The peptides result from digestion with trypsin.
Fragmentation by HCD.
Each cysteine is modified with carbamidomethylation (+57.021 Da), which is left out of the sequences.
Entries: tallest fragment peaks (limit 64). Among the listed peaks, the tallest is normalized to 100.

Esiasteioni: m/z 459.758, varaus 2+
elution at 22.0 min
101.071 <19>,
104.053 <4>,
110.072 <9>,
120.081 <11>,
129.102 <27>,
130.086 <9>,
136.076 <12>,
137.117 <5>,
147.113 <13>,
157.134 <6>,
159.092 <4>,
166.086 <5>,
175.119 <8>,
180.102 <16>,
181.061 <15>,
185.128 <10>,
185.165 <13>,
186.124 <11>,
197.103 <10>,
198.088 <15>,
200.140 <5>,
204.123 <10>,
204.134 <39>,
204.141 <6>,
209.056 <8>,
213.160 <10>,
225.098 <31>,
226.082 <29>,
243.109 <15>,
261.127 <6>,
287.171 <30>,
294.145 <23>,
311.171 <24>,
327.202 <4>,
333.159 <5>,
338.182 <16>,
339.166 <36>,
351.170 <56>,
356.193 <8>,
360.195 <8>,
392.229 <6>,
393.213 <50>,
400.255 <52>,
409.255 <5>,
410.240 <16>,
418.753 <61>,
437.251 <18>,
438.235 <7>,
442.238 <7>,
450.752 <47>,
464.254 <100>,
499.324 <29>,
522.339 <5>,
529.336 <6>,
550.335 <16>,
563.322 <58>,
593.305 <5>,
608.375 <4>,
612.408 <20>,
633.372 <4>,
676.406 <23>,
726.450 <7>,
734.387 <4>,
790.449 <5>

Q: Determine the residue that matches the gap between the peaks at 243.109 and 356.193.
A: The residue matching the gap of 113.084 is leucine or isoleucine (L/I), residue mass 113.084.

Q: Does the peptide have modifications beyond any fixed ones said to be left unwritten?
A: Reportable modification: yes; oxidation on M6.

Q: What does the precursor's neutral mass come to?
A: 917.501 Da, calculated as (m/z − 1.00728) × 2.

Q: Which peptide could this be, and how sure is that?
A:
#1 QNLVIM[Oxidation]GK (confident)

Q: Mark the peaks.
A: 147.113 y1, 204.134 y2, 351.170 y3, 464.254 y4, 563.322 y5, 676.406 y6, 790.449 y7, 243.109 b2, 356.193 b3, 129.102 y1-H2O, 130.086 y1-NH3, 186.124 y2-H2O, 287.171 y3-CH4SO, 333.159 y3-H2O, 400.255 y4-CH4SO, 499.324 y5-CH4SO, 612.408 y6-CH4SO, 726.450 y7-CH4SO, 225.098 b2-H2O, 226.082 b2-NH3, 338.182 b3-H2O, 339.166 b3-NH3, 437.251 b4-H2O, 438.235 b4-NH3, 550.335 b5-H2O, 101.071 a1, 450.752 precursor-H2O++, 185.165 int LV-CO, 213.160 int LV, 261.127 int IM[Oxidation], 327.202 int NLV, 360.195 int VIM[Oxidation], 104.053 M immonium

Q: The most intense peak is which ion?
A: The signal at m/z 464.254 corresponds to y4, namely the last 4 residues (IMGK), charge 1+.